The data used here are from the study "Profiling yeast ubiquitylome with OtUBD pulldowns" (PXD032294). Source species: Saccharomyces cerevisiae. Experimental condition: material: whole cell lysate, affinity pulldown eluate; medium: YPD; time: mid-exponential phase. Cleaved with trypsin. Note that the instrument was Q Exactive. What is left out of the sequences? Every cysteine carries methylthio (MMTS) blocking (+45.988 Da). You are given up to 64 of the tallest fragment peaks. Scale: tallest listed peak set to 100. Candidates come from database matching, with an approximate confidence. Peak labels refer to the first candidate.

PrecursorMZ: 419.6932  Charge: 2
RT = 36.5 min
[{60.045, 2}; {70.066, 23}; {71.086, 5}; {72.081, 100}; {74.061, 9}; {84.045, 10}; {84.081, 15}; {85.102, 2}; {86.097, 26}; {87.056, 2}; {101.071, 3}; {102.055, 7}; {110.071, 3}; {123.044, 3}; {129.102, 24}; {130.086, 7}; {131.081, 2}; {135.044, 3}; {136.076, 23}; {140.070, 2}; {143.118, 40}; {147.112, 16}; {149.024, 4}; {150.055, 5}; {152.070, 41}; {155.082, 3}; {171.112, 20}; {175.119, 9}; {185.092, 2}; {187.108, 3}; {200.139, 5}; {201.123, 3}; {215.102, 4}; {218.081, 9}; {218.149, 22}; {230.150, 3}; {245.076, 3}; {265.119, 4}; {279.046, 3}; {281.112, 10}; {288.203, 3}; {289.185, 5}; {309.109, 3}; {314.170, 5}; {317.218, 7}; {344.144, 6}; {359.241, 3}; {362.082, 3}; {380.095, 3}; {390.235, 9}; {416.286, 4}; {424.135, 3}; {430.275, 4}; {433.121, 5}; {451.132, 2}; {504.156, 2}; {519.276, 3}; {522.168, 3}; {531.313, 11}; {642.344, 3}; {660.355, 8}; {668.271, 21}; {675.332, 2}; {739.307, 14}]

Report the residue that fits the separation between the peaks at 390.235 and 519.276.
The gap equals 129.041 and corresponds to glutamate (E), which has a residue mass of 129.043.

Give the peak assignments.
y1 147.11 | y2 218.15 | y3 289.19 | y4 390.24 | y5 519.28 | y6 668.27 | y7 739.31 | b2 171.11 | y1-18 129.10 | y1-17 130.09 | y2-18 200.14 | y2-17 201.12 | y4-17^2 187.11 | a2 143.12 | internal CE 279.05 | internal CET-18 362.08 | internal CET 380.10 | internal ACET 451.13 | imm V 72.08 | imm T 74.06 | imm E-18 84.05 | imm K-17 84.08 | imm E 102.06

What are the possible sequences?
VACETAAK [0.99]

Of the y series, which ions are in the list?
y1, y2, y3, y4, y5, y6 and y7.

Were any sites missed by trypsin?
There are none.

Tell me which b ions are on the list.
b2.